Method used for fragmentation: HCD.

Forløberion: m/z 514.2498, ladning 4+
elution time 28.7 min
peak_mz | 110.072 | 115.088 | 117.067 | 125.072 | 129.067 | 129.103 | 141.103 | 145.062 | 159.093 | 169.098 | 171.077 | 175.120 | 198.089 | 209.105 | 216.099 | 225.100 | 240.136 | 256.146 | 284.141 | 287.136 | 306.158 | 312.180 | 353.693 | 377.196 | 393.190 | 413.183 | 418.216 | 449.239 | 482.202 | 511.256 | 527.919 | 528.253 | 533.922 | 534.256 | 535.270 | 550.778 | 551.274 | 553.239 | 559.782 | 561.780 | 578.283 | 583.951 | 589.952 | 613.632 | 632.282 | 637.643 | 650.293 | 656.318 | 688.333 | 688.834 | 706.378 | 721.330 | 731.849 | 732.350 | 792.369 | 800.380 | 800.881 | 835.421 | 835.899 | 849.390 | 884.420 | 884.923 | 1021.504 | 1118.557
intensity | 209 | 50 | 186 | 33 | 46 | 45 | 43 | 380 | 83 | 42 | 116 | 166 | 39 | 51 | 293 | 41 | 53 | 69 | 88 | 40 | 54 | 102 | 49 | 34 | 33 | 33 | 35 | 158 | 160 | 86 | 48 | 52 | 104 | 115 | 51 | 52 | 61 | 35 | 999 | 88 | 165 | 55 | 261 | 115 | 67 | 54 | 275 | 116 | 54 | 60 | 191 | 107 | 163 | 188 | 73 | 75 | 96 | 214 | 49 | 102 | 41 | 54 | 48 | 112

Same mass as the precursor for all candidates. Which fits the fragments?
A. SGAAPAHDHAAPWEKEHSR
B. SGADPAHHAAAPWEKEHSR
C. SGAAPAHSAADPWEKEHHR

C; SGAAPAHSAADPWEKEHHR. Matched b and y ions by option: 13 for A, 6 for B and 24 for C.

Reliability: 99%
Marked peaks: y1 = 175.120 | y2 = 312.180 | y3 = 449.239 | y4 = 578.283 | y5 = 706.378 | y5++ = 353.693 | y6 = 835.421 | y6++ = 418.216 | y7 = 1021.504 | y7++ = 511.256 | y8 = 1118.557 | y8++ = 559.782 | y11++ = 688.333 | y12++ = 731.849 | y13++ = 800.380 | y13+++ = 533.922 | y14++ = 835.899 | y15++ = 884.420 | y15+++ = 589.952 | y16+++ = 613.632 | y18+++ = 656.318 | b2 = 145.062 | b3 = 216.099 | b4 = 287.136 | y8-H2O++ = 550.778 | y8-NH3++ = 551.274 | b3-H2O = 198.089 | b9-H2O = 732.350 | a2 = 117.067 | int GA = 129.067 | int AP-CO = 141.103 | int AP = 169.098 | int AH = 209.105 | int HS = 225.100 | int AAP = 240.136 | int PW-CO = 256.146 | int PW = 284.141 | int PAH = 306.158 | int APAH = 377.196 | int PAHS = 393.190 | int PWE = 413.183 | imm(H) = 110.072 | imm(W) = 159.093 | y13+++ isotope = 534.256 | y11++ isotope = 688.834 | y13++ isotope = 800.881 | y15++ isotope = 884.923